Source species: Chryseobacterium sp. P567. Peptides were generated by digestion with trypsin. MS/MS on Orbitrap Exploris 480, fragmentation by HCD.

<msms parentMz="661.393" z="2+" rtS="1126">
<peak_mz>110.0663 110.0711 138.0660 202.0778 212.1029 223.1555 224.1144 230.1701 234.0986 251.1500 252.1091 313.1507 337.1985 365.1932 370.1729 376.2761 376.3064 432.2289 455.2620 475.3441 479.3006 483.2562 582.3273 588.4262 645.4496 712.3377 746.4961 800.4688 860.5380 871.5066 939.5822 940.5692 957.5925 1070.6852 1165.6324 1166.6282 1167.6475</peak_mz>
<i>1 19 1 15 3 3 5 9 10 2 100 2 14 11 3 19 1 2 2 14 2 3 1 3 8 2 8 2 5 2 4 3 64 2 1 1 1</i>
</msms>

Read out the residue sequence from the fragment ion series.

The neutral mass of the precursor (m/z 661.393, 2+) is 1320.771 Da.

y ions, from the C-terminus, starting at water plus a proton (19.018):
y1 376.2761: +357.2583 = K(+229.16)
y2 475.3441: +99.0680 = V
y3 588.4262: +113.0821 = L/I
y4 645.4496: +57.0234 = G
y5 746.4961: +101.0465 = T
y6 860.5380: +114.0419 = N
y7 957.5925: +97.0545 = P
y8 1070.6852: +113.0927 = L/I
Intact peptide (MH+) less the final y ion: 251.09 = a gap that could be H + N

From the N-terminus, the b series, with one proton (1.007) as its origin:
b? 252.1091: +251.1018 = a gap that could be H + N
b? 365.1932: +113.0841 = L/I

From these steps alone: (251.1018 Da)LPNTGLVK[+229.1629]. L = Leu or Ile.

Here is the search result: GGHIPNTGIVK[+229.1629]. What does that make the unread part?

GGH accounts for the 251.1018 gap (calc. 251.102).
The whole peptide comes to 1320.772 Da, against 1320.771 measured.

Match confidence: almost certain
Peaks accounted for: y1 +K[+229.1629] (376.2761); y2 +V (475.3441); y3 +I (588.4262); y4 +G (645.4496); y5 +T (746.4961); y6 +N (860.5380); y7 +P (957.5925); y7 2+ (479.3006); y8 +I (1070.6852); b3 +GGH (252.1091); b4 +I (365.1932); y7-H2O (939.5822); y7-NH3 (940.5692); b3-H2O (234.0986); a3 (224.1144); a4 (337.1985); int. PN (212.1029); int. HI-CO (223.1555); int. HI (251.1500); int. PNT (313.1507); int. PNTG (370.1729); int. PNTGI (483.2562); int. PNTGIV (582.3273); imm(H) (110.0711); intact tag (230.1701)